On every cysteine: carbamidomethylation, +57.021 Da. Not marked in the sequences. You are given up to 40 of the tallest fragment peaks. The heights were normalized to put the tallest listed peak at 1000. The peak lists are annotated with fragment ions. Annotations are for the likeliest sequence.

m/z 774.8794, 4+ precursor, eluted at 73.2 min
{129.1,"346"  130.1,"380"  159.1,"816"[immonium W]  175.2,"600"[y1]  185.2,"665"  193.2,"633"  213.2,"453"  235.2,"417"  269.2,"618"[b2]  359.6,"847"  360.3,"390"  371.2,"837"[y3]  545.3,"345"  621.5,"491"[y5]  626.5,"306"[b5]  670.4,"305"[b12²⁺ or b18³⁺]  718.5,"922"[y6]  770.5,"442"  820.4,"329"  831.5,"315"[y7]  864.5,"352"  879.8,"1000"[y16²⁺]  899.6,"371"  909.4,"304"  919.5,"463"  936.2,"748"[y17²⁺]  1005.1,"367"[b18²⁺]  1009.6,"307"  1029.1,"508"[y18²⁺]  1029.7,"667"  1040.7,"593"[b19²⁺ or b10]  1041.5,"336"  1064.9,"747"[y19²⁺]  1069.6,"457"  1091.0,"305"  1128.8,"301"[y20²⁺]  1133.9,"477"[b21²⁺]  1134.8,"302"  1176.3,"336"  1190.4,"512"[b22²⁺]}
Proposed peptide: HMLEDSGAQAWLGERPDDAEGLPHIPVR
Assignment confidence: secure
Not ruled out: none close
Matched intensity: 53%
Bonds covered: 13 of 27

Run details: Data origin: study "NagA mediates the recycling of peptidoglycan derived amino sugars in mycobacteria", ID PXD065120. The biological material was derived from Mycolicibacterium smegmatis. Recorded for this sample: material: whole cells; medium: Middlebrook 7H9; time: mid-exponential phase (OD600 0.8); genotype: wild type. Digestion was done with trypsin. Instrument used: Orbitrap Fusion. Fragment masses are of low resolution, good to about 0.5 m/z.